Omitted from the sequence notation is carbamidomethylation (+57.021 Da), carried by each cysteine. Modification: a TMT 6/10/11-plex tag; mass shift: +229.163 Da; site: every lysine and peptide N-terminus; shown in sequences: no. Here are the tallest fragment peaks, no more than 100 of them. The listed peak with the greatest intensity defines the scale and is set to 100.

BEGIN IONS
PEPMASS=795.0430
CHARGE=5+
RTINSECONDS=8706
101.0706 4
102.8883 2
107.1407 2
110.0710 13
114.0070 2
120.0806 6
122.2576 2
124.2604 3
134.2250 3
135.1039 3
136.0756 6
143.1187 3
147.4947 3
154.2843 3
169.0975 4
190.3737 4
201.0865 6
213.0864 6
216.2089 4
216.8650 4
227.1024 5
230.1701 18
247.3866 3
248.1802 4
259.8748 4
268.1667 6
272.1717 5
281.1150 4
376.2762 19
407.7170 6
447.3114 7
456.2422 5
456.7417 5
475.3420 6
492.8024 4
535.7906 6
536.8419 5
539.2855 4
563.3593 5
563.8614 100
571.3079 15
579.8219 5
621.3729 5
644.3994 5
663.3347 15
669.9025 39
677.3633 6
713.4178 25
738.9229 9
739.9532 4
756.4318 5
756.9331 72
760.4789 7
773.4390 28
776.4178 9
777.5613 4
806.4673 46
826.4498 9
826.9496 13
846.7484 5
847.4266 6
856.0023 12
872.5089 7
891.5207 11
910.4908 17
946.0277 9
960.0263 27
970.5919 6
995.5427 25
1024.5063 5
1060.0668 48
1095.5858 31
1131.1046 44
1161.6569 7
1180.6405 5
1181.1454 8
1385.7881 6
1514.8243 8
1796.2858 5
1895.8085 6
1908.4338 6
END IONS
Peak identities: 376.2762 [y1+ +K], 475.3420 [y2+ +V], 760.4789 [y5+ +GEV], 563.8614 [y8++ +PIR], 621.3729 [y9++ +D], 669.9025 [y10++ +P], 713.4178 [y11++ +S], 756.9331 [y12++ +S], 806.4673 [y13++ +V], 856.0023 [y14++ +V], 891.5207 [y15++ +A], 644.3994 [b4+], 773.4390 [b5+ +E], 872.5089 [b6+ +V], 1385.7881 [b11+], 1514.8243 [b12+ +E], 826.4498 [b13++ +H], 910.4908 [b15++ +PA], 960.0263 [b16++ +V], 995.5427 [b17++ +A], 1060.0668 [b18++ +E], 1095.5858 [b19++ +A], 1131.1046 [b20++ +A], 1180.6405 [b21++ +V], 169.0975 [int. PA], 201.0865 [int. AE], 213.0864 [int. PD], 268.1667 [int. PAV], 539.2855 [int. PAVAEA], 110.0710 [immonium H], 120.0806 [immonium F], 230.1701 [whole tag], 826.9496 [b13++ 13C], 1181.1454 [b21++ 13C]
Best match: IGPFEVESALIEHPAVAEAAVVSSPDPIRGEVVK
Confidence: confident
Calculated monoisotopic mass: 3970.1821 Da | Mass error: -0.9 ppm | Intensity explained: 74% | Backbone bonds with an ion: 21 of 33 | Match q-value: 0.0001 | Source protein: medium-chain acyl-CoA ligase (ACSM3, A0ABI7Z2V9) | Residues: 488-521 | Species: Felis catus | Measured neutral mass: 3970.179 Da | Order taken from the database: I1-F4, E7-I11, P14-A15, P27-R29, G30-V32

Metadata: Sample: Felis catus. Recorded for this sample: material: kidney medulla. Digestion protease: trypsin. MS instrument: Orbitrap Fusion Lumos.